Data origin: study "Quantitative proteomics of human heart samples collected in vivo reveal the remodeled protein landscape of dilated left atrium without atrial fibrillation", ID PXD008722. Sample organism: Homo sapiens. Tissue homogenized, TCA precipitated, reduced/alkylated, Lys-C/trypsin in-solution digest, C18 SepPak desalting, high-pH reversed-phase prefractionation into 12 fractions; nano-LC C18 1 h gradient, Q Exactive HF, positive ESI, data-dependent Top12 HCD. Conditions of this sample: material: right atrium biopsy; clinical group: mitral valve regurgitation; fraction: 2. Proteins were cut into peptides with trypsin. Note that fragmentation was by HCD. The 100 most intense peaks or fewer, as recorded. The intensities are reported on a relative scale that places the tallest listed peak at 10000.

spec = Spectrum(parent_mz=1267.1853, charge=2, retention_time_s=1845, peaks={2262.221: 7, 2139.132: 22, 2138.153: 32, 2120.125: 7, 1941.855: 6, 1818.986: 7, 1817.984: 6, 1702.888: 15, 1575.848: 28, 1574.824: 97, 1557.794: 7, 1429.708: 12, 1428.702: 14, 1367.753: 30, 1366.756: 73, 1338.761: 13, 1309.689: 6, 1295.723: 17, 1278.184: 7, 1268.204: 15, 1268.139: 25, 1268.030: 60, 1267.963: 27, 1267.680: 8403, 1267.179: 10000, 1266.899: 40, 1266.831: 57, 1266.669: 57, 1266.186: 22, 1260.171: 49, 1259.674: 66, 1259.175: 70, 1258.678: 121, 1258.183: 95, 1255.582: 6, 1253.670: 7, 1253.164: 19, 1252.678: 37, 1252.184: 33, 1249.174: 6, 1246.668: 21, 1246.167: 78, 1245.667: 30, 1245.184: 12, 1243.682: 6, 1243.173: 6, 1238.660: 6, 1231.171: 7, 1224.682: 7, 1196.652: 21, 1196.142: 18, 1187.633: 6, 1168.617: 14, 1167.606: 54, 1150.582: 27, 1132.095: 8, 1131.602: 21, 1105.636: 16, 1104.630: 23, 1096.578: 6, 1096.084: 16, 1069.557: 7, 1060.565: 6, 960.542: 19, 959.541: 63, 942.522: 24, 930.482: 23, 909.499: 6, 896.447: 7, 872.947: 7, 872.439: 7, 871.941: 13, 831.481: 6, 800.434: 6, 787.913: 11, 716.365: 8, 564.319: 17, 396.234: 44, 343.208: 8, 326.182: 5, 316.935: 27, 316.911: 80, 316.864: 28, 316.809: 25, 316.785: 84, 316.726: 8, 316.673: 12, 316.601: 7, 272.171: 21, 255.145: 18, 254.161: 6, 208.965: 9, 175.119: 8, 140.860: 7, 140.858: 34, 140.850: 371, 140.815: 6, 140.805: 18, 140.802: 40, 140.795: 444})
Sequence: AAPRPAPVAQPPAAAPPSAVGSSAAAPR (prob. 99%)
Modified residues: none | Elemental formula: C111H181N35O33 | Calculated monoisotopic mass: 2532.3561 Da | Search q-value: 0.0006 | Order not shown by the fragments: P3-R4, P5-A6, P7-A9, P11-A13, P16-V20, G21-A24
Ions assigned:
mz,ion
1267.179,parent++
1267.680,parent++ iso1
1258.678,parent-H2O++ iso1
1574.824,y18+
1258.183,parent-H2O++
1366.756,b15+
1259.175,parent-H2O++ iso2
1259.674,parent-H2O++ iso3
959.541,b10+
1167.606,y13+
396.234,b4+
2138.153,y24+
1367.753,b15+ iso1
1150.582,y13-NH3+
942.522,b10-NH3+
1131.602,b26++
272.171,y2+
1196.652,y26++ iso1
960.542,b10+ iso1
255.145,y2-NH3+
1196.142,y26++
564.319,b6+
1295.723,b14+
1096.084,b25++
1702.888,y19+
1168.617,y13+ iso1
1338.761,a15+
787.913,y18++
343.208,y3+
716.365,y8+
1132.095,b26++ iso1
175.119,y1+
1069.557,y24++
1557.794,y18-NH3+
1818.986,b20+ iso1
2262.221,b26+
1224.682,b13+
2120.125,b24+
909.499,b20++
1817.984,b20+
254.161,y2-H2O+
1096.578,b25++ iso1
1309.689,y15+
1238.660,y14+
1187.633,y26-NH3++
1060.565,b24++
831.481,b9+
326.182,y3-NH3+